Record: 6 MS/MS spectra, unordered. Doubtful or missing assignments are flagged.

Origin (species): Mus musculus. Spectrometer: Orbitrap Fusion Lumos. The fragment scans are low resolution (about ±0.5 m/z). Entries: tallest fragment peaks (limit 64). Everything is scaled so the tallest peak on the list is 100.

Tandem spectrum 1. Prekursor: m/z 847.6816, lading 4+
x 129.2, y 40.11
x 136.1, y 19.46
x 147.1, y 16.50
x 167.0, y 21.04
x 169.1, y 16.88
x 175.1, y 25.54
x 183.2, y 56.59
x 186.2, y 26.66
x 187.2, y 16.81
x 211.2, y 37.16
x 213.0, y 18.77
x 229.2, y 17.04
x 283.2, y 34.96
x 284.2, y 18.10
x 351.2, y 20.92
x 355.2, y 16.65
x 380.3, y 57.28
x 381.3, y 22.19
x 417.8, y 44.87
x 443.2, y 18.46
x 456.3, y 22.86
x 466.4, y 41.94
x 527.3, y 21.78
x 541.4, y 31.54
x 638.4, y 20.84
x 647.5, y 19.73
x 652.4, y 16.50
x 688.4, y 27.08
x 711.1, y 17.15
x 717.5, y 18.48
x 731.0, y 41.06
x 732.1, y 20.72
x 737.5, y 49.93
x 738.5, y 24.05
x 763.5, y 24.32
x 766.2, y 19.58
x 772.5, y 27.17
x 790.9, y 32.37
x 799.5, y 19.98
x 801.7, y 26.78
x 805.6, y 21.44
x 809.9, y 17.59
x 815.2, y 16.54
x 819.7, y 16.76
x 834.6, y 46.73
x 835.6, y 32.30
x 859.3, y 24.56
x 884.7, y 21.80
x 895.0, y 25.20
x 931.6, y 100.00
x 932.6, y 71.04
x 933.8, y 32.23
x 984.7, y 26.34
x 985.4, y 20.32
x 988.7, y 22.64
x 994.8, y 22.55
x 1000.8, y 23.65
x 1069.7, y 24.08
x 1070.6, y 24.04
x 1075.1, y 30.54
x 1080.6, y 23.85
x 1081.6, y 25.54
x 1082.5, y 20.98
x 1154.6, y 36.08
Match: not identified

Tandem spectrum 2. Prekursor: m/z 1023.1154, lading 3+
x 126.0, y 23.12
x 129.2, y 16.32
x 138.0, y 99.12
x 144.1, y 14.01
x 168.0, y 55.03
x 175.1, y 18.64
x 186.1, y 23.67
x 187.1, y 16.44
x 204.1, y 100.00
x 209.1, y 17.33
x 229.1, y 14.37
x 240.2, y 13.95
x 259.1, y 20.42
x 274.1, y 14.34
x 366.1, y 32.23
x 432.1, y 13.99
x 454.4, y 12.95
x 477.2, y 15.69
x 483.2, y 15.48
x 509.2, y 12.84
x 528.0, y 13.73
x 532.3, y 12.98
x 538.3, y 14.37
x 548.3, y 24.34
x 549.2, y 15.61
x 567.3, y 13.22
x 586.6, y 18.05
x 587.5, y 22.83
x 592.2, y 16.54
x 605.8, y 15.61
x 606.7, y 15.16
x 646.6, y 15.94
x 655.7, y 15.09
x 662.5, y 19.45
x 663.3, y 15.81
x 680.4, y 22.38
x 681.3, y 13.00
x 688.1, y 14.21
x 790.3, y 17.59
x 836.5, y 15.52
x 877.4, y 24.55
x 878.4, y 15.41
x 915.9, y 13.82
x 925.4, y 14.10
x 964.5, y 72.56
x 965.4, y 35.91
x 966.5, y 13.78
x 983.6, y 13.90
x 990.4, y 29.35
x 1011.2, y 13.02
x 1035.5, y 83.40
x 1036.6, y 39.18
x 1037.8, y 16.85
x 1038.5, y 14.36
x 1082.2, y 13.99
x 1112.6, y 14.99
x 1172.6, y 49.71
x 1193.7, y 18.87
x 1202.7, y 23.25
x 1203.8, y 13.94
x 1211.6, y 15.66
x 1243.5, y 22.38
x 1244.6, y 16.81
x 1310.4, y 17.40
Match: unassigned

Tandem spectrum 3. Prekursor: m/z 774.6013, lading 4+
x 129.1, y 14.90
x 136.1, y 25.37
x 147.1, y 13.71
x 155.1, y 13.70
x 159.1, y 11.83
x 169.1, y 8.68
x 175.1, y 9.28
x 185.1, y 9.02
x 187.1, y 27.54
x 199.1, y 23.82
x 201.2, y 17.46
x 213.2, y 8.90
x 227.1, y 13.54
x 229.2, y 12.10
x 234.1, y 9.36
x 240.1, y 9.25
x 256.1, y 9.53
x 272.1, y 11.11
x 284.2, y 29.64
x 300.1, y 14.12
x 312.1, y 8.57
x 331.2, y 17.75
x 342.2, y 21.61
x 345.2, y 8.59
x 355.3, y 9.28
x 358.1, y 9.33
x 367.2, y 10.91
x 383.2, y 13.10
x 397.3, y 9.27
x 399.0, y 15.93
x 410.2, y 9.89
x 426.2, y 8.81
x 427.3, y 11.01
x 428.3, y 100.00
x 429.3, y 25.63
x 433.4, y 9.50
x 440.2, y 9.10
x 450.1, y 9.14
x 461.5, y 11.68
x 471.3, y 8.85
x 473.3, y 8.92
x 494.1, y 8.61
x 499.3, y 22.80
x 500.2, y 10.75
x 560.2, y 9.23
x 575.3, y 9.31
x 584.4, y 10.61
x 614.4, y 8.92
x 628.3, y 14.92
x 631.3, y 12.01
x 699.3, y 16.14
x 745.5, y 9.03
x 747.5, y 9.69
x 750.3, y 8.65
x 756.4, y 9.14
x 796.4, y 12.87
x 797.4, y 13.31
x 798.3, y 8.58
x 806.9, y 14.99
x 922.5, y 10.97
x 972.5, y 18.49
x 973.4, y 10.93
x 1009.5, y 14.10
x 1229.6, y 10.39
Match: unassigned

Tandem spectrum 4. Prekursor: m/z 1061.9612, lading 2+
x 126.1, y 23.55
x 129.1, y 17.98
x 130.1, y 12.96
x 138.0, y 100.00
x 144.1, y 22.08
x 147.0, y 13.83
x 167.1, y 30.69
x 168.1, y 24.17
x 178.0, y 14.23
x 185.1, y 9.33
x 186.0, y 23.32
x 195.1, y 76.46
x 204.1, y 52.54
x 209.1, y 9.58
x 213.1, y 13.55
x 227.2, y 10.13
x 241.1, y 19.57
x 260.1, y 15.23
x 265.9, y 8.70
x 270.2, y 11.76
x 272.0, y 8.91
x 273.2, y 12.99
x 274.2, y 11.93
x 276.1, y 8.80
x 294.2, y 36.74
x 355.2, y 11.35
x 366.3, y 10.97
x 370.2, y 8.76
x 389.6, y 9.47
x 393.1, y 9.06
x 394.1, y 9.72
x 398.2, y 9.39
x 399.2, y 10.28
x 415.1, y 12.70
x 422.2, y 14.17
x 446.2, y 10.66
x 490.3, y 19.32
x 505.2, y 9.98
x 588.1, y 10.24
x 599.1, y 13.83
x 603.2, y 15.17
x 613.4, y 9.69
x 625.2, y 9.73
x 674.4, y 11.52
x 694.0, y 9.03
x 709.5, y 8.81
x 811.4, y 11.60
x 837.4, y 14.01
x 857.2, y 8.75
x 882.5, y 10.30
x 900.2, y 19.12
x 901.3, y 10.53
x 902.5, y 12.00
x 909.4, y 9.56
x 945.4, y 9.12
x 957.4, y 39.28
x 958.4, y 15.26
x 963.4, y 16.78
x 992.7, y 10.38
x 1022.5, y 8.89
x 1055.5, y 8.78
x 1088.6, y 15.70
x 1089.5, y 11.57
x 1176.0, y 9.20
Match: no peptide assigned

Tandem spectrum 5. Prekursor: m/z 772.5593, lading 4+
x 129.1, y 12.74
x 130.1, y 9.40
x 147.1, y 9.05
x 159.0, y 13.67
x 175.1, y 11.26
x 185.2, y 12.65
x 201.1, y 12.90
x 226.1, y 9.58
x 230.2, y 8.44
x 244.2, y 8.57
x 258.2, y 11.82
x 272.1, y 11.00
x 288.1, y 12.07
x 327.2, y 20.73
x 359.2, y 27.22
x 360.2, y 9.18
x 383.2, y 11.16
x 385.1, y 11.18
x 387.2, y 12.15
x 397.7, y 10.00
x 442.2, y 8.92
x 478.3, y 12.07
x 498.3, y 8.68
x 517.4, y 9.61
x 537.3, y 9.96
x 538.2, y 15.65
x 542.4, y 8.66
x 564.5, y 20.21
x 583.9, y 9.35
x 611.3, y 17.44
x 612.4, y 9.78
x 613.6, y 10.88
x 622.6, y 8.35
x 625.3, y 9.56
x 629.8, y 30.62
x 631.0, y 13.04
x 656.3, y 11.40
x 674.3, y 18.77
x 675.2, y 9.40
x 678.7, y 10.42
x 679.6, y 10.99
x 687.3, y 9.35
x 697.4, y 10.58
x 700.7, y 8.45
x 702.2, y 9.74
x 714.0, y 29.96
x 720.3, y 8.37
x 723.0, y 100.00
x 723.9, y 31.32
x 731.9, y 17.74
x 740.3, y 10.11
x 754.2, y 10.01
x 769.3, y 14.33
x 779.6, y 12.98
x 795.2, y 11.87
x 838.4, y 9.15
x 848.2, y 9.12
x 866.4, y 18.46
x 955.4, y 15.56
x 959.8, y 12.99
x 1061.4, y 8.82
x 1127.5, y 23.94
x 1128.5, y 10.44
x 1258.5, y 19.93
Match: unknown

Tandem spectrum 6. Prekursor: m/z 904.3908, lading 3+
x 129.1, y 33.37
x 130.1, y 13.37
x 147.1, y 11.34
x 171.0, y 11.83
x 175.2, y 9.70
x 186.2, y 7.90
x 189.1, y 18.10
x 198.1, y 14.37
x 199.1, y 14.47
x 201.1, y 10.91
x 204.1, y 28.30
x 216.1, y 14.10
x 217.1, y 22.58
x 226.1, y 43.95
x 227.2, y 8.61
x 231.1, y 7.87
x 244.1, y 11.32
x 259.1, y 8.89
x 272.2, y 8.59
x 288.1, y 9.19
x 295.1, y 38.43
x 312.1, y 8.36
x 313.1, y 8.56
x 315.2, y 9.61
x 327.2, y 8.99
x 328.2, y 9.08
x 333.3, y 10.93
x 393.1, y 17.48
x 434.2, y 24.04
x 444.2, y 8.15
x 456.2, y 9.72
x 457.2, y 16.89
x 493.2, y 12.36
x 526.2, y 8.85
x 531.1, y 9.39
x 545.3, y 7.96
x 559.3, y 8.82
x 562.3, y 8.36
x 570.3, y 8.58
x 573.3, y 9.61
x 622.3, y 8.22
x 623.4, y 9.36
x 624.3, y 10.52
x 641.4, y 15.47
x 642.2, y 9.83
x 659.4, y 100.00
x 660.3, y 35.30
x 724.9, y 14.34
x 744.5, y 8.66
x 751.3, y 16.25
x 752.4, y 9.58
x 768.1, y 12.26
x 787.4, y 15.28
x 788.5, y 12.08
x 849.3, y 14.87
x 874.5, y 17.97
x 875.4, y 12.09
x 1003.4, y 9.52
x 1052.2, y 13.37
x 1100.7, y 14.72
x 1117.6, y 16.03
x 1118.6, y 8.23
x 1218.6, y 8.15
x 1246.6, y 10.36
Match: SEPQS[Phospho]PTEELSEAENESKPQTEGK, 85%; SEPQSPTEELS[Phospho]EAENESKPQTEGK, 10%
Mods: phosphorylation on S5
Matched intensity: 48%
Explained peaks, taking the likeliest candidate:
m/z 147.1: y_1
m/z 204.1: y_2
m/z 333.3: y_3
m/z 434.2: y_4
m/z 562.3: y_5
m/z 659.4: y_6
m/z 787.4: y_7
m/z 874.5: y_8
m/z 1117.6: y_10
m/z 559.3: y_10(2+)
m/z 1246.6: y_11
m/z 1052.2: y_19(2+)
m/z 217.1: b_2
m/z 129.1: y_1-H2O
m/z 186.2: y_2-H2O
m/z 315.2: y_3-H2O
m/z 545.3: y_5-NH3
m/z 641.4: y_6-H2O
m/z 199.1: b_2-H2O
m/z 189.1: a_2
m/z 1003.4: y_18(2+) or y_9
m/z 660.3: y_6 M+1
m/z 875.4: y_8 M+1
m/z 1118.6: y_10 M+1